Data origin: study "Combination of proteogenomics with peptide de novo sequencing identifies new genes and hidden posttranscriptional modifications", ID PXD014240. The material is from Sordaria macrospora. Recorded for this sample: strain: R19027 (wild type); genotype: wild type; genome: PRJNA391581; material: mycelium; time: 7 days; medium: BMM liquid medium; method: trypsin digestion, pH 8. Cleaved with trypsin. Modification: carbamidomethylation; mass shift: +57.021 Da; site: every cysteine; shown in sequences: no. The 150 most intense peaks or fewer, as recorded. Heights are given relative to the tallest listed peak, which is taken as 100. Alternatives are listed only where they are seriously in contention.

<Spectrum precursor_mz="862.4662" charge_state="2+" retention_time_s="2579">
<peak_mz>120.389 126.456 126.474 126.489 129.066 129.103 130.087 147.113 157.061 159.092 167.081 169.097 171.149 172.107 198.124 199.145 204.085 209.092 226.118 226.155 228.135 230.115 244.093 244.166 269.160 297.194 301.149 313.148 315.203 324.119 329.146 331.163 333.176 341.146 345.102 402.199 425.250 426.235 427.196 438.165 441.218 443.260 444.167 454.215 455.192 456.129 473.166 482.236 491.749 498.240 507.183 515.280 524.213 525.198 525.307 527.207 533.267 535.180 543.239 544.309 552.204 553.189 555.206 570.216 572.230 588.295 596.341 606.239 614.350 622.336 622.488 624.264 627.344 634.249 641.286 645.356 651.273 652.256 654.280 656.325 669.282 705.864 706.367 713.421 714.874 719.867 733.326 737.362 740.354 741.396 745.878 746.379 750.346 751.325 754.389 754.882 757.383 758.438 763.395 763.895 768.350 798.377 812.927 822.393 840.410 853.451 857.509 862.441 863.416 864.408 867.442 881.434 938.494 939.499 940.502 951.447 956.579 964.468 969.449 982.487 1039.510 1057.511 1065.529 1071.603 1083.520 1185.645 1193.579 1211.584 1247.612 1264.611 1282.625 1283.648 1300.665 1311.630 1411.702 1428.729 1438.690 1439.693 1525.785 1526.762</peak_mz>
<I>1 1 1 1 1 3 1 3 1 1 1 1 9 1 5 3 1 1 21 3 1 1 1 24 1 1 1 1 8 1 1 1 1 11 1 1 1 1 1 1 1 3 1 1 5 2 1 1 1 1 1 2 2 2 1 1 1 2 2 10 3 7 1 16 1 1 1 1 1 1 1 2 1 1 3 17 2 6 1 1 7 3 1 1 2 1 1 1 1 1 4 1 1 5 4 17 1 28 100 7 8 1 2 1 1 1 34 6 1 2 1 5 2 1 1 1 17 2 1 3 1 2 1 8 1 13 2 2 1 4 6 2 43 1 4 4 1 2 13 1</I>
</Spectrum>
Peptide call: VVPQDNDVVLTTQAPK (confidence 99%)
Molecular formula: C75H126N20O26 | Calculated monoisotopic mass: 1722.9152 Da | Mass error: +1.5 ppm | Share of listed intensity explained: 81% | Backbone bonds with an ion: 15 of 15 | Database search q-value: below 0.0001 | Source protein: Uncharacterized protein (SMACR_07028, A0A8S8ZYH4) | Protein positions: 42-57 | Protein's organism: Sordaria macrospora | Residues whose order the peaks leave open: none
Matched peaks: y1-H2O 129.103, y1-NH3 130.087, y1 147.113, internal AP 169.097, a2 171.149, internal PQ-CO 198.124, b2 199.145, internal PQ 226.118, y2-H2O 226.155, internal TQ 230.115, internal QD 244.093, y2 244.166, y3-H2O 297.194, internal TQA 301.149, internal TTQ-H2O 313.148, y3 315.203, internal NDV 329.146, internal TTQ 331.163, internal PQD 341.146, internal DND 345.102, internal TTQA 402.199, y4-H2O 425.250, y4-NH3 426.235, y4 443.260, internal PQDN 455.192, internal QDND 473.166, y5 544.309, internal PQDND 570.216, y6-H2O 627.344, y6 645.356, internal PQDNDV 669.282, y13-H2O^2+ 705.864, y13-H2O^2+ 13C 706.367, y13^2+ 714.874, a7 740.354, b7-H2O 750.346, b7-NH3 751.325, y14-H2O^2+ 754.389, y14-NH3^2+ 754.882, y7 758.438, y14^2+ 763.395, y14^2+ 13C 763.895, b7 768.350, y15^2+ 812.927, prec-H2O^2+ 853.451, y8 857.509, y9 956.579, y10 1071.603, y11 1185.645, y12-NH3 1283.648, y12 1300.665, y13-NH3 1411.702, y13 1428.729, y14 1525.785